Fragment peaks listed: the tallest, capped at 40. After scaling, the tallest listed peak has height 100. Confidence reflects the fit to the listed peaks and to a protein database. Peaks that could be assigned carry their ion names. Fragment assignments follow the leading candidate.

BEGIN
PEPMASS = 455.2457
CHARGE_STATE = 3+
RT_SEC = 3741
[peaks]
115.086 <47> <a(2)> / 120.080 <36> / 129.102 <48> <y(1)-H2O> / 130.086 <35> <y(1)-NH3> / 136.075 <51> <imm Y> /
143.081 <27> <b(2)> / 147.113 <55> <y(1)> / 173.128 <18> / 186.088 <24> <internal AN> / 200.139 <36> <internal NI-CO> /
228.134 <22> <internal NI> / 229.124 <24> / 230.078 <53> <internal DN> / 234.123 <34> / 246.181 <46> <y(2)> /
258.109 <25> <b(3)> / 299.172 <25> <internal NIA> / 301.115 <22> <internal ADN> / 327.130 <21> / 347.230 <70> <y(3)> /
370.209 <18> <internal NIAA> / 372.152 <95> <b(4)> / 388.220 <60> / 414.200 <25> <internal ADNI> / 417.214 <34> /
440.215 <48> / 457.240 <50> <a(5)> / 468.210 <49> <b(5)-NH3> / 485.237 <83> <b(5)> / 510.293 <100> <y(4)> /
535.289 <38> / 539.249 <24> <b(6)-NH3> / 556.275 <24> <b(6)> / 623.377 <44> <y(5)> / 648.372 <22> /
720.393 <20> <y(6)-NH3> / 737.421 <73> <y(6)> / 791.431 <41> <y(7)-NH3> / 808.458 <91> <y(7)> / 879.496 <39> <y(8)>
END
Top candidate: AADNIAANLYTVK
Posterior probability: 99%
Molecular formula: C60H98N16O20; Calculated monoisotopic mass: 1362.7143 Da; Explained intensity: 80%; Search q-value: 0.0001; Protein match: Photosynthesis system II assembly factor Ycf48/Hcf136-like domain-containing protein (KIW84_074030, A0A9D4ZY36); Measured neutral mass: 1362.715 Da; Order taken from the database: none

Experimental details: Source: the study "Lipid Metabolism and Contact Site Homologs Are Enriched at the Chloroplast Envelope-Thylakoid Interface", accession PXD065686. The sample is from Lathyrus oleraceus. Conditions of this sample: material: chloroplast membrane fraction; extract: sucrose gradient membrane fraction, in-gel tryptic digest. The peptides result from digestion with trypsin. Measurements were performed with Orbitrap Eclipse as the instrument.